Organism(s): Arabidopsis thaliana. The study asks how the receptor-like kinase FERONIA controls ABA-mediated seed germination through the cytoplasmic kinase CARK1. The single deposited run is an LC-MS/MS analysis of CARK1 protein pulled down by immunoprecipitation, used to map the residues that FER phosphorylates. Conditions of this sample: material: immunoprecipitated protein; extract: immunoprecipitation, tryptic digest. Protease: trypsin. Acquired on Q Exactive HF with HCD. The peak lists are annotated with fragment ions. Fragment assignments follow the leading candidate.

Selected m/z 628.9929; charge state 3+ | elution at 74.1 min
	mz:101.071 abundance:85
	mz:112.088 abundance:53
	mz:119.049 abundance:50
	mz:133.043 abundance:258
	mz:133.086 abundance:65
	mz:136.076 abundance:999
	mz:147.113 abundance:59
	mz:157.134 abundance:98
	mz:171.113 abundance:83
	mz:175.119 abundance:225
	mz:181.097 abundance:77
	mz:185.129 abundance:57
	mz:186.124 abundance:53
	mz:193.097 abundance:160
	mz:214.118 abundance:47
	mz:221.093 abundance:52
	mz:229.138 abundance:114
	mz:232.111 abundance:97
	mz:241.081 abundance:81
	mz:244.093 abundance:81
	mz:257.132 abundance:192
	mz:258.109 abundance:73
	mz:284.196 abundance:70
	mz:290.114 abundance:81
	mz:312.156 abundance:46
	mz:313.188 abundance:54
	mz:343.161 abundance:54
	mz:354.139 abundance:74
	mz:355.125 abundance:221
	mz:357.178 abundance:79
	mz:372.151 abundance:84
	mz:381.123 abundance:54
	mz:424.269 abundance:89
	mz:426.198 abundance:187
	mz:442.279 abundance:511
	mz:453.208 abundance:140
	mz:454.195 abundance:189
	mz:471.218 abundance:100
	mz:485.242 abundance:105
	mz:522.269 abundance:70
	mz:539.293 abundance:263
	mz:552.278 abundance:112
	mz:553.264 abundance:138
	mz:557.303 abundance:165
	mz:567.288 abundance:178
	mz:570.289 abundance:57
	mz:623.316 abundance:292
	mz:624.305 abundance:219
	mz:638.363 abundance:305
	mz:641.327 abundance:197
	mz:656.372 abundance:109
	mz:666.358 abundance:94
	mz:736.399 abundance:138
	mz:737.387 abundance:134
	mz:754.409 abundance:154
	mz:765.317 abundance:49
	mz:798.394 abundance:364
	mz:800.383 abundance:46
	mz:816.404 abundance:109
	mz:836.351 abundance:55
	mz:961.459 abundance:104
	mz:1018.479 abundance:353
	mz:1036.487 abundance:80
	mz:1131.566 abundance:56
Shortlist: no peptide assigned